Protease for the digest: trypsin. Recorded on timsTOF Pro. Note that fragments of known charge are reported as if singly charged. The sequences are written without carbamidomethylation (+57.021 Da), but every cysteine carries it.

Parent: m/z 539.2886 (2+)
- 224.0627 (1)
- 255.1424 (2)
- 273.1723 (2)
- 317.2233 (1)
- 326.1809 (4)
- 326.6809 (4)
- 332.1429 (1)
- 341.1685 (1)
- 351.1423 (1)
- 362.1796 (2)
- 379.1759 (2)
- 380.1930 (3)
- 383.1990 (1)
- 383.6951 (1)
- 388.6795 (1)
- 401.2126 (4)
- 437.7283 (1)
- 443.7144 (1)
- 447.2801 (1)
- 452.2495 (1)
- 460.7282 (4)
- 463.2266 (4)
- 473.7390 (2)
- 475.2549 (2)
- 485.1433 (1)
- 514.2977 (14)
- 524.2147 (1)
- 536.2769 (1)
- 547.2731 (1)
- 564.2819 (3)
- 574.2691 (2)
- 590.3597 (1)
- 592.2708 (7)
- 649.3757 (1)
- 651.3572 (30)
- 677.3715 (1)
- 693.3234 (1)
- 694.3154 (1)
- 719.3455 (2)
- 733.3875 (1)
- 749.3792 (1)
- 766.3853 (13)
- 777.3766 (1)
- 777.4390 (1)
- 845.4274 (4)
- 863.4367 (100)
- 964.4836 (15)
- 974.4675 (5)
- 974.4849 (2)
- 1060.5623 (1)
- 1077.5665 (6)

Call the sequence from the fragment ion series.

The 2+ precursor at m/z 539.2886 corresponds to a neutral mass of 1076.563 Da.

For the y series, read from the C-terminus and start from water plus a proton (19.018):
y ion 401.2126: +382.1948 = a gap that this step does not resolve
y ion 514.2977: +113.0851 = L/I
y ion 651.3572: +137.0595 = H
y ion 766.3853: +115.0281 = D
y ion 863.4367: +97.0514 = P
y ion 964.4836: +101.0469 = T
MH+ exceeds the last y ion by 113.09, corresponding to L/I

So far the sequence reads LTPDHL<382.1948>, with masses in place of the unread parts. Mass does not tell L from I, so L stands for either.

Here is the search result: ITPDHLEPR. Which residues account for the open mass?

382.1948 = EPR (calculated 382.196)
Its calculated mass is 1076.561 Da, and the precursor gives 1076.563.

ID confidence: firm
Annotated peaks: y7 (863.4367), y5 (651.3572), y8 (964.4836), y4 (514.2977), y6 (766.3853), int. PDHLE (592.2708), parent (1077.5665), y7-H2O (845.4274), y5^2 (326.1809), y3 (401.2126), int. PDHL (463.2266), int. HLE (380.1930), b5 (564.2819), y8-H2O^2 (473.7390), y2-NH3 (255.1424), int. HLE-H2O (362.1796), y6^2 (383.6951), y3-H2O (383.1990)